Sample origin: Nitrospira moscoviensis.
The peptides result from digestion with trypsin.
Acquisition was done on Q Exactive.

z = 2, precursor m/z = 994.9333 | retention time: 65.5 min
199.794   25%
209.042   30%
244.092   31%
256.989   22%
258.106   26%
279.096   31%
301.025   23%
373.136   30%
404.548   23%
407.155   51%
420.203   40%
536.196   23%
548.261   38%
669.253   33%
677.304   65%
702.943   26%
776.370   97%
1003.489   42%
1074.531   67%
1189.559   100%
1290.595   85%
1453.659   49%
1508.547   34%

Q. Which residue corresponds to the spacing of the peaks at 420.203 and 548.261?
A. Gap: 128.058 | Match: glutamine (Q) | Residue mass: 128.059

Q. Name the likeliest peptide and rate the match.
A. YDQEYTN[+0.9840]ANIVEQGMGR [confident, 99%]

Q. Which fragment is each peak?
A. 420.203 = y4, 548.261 = y5, 677.304 = y6, 776.370 = y7, 1003.489 = y9, 1074.531 = y10, 1189.559 = y11, 1290.595 = y12, 1453.659 = y13, 279.096 = b2, 407.155 = b3, 536.196 = b4, 244.092 = internal DQ, 258.106 = internal QE, 373.136 = internal DQE

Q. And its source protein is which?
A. Putative monohem cytochrome c (NITMOv2_3641, A0A0K2GGE8), residues 206 to 222.